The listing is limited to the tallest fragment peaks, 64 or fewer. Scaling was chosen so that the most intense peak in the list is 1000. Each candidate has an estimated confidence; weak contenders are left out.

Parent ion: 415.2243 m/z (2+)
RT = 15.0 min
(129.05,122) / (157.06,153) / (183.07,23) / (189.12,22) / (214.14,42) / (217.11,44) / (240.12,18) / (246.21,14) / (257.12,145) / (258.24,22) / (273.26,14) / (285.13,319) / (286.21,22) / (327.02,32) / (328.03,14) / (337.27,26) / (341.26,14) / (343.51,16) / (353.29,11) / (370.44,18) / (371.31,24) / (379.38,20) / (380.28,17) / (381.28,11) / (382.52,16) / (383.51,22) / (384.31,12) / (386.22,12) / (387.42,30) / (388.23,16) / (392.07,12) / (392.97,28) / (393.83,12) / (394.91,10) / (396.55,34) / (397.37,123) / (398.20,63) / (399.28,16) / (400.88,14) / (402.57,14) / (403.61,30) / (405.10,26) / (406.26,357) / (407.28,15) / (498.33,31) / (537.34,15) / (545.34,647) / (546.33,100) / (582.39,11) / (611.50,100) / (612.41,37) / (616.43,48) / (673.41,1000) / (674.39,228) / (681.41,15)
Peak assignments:
129.05  a2 or y1-H2O
157.06  b2
214.14  b3
257.12  a4
285.13  b4
337.27  y7(2+)
406.26  precursor-H2O(2+)
545.34  y5
546.33  y5 iso1
616.43  y6
673.41  y7
674.39  y7 iso1
Potential peptides: {"GVGAPETAK": 0.99}
Monoisotopic mass: 828.4341 Da | Intensity explained: 75% | Bond coverage: 3 of 8 | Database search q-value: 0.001 | Order taken from the database: G1-V2, P5-K9

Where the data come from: The sample under study is from Clostridioides difficile 050-P50-2011. Sample conditions: material: cells (cytoplasmic proteome); genotype: wild type; treatment: high iron; dose: 15 µM iron; time: exponential growth phase; medium: Clostridium difficile minimal medium (CDMM). For digestion, trypsin was used. Instrument = LTQ Orbitrap Elite; fragmentation = CID. The fragment scans are low resolution (about ±0.5 m/z).